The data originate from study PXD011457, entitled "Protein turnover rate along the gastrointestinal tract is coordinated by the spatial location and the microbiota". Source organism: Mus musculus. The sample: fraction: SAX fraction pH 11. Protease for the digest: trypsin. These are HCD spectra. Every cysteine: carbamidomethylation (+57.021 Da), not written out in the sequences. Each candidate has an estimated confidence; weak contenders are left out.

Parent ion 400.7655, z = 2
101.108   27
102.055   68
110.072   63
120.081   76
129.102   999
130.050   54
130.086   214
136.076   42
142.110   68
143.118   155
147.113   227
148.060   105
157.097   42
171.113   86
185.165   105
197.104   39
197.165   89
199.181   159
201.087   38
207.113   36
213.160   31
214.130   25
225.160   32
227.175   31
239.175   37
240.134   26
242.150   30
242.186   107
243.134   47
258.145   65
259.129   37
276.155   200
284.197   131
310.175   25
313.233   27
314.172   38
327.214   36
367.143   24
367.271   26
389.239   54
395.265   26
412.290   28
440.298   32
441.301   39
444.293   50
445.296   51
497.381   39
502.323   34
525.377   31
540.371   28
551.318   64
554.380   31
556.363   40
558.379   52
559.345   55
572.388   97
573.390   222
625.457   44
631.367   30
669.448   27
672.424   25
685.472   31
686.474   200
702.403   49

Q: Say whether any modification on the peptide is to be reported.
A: No modification to report.

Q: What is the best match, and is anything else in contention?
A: KLGLLKE
Estimated probability: 0.99
Alternative assignments: nothing close

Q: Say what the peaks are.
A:
- 101.108: a1
- 102.055: imm. E
- 130.050: y1-18
- 148.060: y1
- 225.160: b2-17
- 242.186: b2
- 258.145: y2-18
- 259.129: y2-17
- 276.155: y2
- 389.239: y3
- 395.265: b4-17
- 412.290: b4
- 497.381: a5
- 502.323: y4
- 525.377: b5
- 559.345: y5
- 672.424: y6
Probable co-eluting peptide: LLGRLVK (2+, m/z 399.78): y1 147.113, b2 227.175, b3 284.197, b4 440.298, y5 572.388, y6 685.472